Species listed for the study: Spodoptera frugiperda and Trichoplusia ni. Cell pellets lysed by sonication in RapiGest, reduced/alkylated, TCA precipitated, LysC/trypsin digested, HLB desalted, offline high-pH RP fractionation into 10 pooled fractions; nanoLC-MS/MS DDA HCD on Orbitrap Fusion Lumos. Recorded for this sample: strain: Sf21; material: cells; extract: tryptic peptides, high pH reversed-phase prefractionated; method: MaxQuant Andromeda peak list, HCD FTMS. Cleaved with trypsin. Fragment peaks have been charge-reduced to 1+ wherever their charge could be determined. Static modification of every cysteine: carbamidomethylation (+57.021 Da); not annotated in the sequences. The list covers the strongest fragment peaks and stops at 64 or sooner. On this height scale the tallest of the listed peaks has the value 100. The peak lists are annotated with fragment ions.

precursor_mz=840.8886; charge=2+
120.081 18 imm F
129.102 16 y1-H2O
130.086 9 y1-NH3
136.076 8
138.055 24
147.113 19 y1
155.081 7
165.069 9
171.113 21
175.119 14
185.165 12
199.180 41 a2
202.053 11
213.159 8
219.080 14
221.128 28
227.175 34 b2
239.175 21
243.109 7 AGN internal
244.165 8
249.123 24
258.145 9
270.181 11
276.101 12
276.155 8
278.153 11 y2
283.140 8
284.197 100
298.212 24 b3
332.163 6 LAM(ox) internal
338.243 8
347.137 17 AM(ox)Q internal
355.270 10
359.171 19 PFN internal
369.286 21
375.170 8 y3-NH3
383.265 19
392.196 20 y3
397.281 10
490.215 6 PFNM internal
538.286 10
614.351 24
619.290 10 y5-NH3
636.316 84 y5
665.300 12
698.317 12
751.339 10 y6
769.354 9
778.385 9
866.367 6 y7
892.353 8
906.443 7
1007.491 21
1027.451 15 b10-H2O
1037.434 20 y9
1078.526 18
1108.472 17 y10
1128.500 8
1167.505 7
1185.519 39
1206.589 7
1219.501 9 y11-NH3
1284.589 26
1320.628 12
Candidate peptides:
1) LLAM(ox)QAGNDDPFNMK | near certain, 99%
Elemental formula: C71H113N19O24S2
Precursor mass error: -1.2 ppm
Share of listed intensity explained: 40%
Cleavages seen: 10 of 14
Source protein: Cytochrome c oxidase subunit 5B, mitochondrial (LOC118277133, A0A2H1VHM4)
Location: 46-60
Protein's organism: Spodoptera frugiperda
Cleavage: one end was not made by the enzyme